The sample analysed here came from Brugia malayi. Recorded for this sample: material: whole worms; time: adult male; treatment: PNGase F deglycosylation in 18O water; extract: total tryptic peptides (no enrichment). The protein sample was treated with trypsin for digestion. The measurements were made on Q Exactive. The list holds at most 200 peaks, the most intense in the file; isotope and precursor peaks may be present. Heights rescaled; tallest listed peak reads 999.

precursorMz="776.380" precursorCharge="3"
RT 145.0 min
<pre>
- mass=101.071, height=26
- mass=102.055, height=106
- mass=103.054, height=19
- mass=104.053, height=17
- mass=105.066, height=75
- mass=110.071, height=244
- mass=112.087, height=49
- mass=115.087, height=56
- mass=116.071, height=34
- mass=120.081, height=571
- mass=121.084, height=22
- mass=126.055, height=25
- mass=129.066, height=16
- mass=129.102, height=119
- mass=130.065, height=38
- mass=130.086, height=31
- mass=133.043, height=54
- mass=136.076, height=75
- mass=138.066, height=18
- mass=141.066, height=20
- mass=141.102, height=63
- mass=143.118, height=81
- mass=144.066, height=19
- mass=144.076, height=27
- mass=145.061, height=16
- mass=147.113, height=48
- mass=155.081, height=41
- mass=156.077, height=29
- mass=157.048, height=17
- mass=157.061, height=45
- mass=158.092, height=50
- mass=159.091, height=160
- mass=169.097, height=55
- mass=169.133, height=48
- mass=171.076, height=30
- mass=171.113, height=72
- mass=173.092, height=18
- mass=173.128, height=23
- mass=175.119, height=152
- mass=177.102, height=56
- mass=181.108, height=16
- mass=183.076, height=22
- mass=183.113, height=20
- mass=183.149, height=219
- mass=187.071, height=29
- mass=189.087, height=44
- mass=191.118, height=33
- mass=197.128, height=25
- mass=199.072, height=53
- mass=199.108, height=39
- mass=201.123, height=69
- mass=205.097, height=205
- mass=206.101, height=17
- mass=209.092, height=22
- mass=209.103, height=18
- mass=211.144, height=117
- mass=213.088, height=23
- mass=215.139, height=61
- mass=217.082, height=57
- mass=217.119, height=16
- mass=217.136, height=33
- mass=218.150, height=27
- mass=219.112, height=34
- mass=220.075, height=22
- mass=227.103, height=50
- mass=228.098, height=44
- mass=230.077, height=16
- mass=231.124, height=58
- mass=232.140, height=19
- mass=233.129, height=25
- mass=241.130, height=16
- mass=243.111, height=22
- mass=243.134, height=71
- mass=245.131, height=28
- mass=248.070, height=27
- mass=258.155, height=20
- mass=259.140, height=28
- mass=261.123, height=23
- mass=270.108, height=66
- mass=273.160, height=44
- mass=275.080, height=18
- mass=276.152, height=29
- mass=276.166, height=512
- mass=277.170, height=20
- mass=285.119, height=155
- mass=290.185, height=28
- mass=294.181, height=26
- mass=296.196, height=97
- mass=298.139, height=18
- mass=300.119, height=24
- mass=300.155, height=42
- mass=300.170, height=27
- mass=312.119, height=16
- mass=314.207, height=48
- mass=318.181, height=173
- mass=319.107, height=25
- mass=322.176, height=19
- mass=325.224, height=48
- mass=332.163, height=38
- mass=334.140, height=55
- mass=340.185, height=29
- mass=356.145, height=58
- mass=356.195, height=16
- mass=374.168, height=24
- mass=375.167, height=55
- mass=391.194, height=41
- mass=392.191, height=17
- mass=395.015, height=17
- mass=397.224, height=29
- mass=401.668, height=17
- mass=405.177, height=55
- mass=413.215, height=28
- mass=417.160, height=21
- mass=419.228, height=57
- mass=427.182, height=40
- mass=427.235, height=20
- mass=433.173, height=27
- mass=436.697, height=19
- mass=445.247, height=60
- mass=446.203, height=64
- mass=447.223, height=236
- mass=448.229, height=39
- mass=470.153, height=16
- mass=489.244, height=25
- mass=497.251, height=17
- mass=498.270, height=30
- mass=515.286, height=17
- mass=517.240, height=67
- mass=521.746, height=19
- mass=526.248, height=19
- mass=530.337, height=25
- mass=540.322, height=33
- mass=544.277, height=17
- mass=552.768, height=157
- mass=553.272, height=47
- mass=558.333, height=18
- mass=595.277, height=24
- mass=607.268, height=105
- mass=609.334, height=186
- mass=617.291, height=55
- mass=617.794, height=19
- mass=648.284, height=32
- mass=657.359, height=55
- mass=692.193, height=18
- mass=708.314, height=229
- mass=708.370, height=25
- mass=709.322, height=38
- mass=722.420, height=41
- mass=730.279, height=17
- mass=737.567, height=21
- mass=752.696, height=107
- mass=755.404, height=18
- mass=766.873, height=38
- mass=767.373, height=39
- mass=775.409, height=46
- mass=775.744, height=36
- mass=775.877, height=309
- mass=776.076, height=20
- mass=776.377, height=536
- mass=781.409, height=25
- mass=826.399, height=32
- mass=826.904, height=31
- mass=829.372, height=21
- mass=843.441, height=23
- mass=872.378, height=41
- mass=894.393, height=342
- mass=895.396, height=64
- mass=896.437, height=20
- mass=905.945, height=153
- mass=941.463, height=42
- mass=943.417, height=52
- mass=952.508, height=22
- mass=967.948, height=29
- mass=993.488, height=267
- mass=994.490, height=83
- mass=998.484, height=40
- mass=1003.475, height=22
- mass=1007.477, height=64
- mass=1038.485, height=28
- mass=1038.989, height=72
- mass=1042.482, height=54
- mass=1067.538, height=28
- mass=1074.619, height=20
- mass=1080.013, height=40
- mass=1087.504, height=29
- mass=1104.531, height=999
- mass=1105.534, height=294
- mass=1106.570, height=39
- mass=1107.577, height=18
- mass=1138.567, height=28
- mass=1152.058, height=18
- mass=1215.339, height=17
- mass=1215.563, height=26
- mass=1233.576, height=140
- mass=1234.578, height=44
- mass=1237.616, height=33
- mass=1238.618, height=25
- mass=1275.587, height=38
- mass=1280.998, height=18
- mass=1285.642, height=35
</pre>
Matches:
#1 APYNAPEEAVFADTEIPVKHE | 99%
Modifications: none
Bonds covered: 15 of 20
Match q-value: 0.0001
Source protein: Bm8701 (Bm8701, A0A0H5S1Y9)
Protein positions: 168-188
Taxon: Brugia malayi
Observed mass: 2326.118 Da
Interpreted peaks: 102.055 (Imm-E); 110.071 (Imm-H); 120.081 (Imm-F); 121.084 (Imm-F M+1); 136.076 (Imm-Y); 141.102 (a_2+); 169.097 (b_2+); 285.119 (y_2+); 298.139 (int(APE)); 300.155 (int(EAV)); 318.181 (int(AVF)); 322.176 (int(EIP-H2O)); 325.224 (int(PVK)); 332.163 (b_3+); 334.140 (int(FAD)); 340.185 (int(EIP)); 356.145 (int(PEE)); 375.167 (int(PYN)); 413.215 (y_3+); 417.160 (int(ADTE)); 427.182 (int(APEE)); 446.203 (b_4+); 447.223 (int(EAVF)); 448.229 (int(EAVF) M+1); 489.244 (a_5+); 517.240 (b_5+); 526.248 (int(PEEAV)); 609.334 (y_5+); 722.420 (y_6+); 752.696 (y_20+++); 776.377 (precursor+++); 872.378 (b_8+); 905.945 (y_16++); 941.463 (y_17++); 943.417 (b_9+); 952.508 (y_8+); 998.484 (y_18++); 1042.482 (b_10+); 1067.538 (y_9+); 1080.013 (y_19++); 1138.567 (y_10+); 1285.642 (y_11+)